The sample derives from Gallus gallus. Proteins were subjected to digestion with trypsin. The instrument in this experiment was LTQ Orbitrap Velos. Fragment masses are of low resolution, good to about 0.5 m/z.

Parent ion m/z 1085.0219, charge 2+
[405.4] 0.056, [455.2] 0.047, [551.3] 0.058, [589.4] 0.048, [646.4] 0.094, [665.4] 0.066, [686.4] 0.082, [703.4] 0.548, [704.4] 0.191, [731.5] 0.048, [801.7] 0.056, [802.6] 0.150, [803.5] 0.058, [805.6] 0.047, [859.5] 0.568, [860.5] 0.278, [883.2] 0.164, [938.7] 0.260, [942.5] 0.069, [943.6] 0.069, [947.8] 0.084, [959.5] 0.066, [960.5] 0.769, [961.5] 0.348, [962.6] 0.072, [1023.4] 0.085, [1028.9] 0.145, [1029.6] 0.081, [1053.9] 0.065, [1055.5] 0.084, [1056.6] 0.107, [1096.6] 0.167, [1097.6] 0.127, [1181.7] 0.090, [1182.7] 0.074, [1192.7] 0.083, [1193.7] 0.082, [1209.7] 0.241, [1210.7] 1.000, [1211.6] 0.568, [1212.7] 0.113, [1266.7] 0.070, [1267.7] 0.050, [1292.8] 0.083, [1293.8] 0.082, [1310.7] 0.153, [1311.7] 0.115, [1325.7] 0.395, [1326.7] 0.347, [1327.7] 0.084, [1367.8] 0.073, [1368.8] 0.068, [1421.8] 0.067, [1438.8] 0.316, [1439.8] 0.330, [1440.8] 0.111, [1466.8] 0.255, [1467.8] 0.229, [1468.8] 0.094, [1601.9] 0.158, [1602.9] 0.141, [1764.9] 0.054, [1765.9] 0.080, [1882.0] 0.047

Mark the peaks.
b3	405.4
b4-17	551.3
y6	589.4
y7	646.4
y8-17	686.4
y8	703.4
y8 13C	704.4
b5	731.5
y16(2+)	801.7
y9	802.6
y9 13C	803.5
y10	859.5
y10 13C	860.5
y17(2+)	883.2
b7	959.5
y11	960.5
y11 13C	961.5
y12-18	1055.5
y12-17	1056.6
b8	1096.6
b8 13C	1097.6
a9	1181.7
b9-17 or y13-18	1192.7
b9	1209.7
y13	1210.7
y13 13C	1211.6
b10	1310.7
b10 13C	1311.7
y14	1325.7
y14 13C	1326.7
b11	1367.8
b11 13C	1368.8
y15-17	1421.8
y15	1438.8
y15 13C	1439.8
b12	1466.8
b12 13C	1467.8
y16	1601.9
y16 13C	1602.9
y17	1764.9

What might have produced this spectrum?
{"LYQYYLDHLTGVGGGNEGGR": 0.99}

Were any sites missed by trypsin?
None were missed.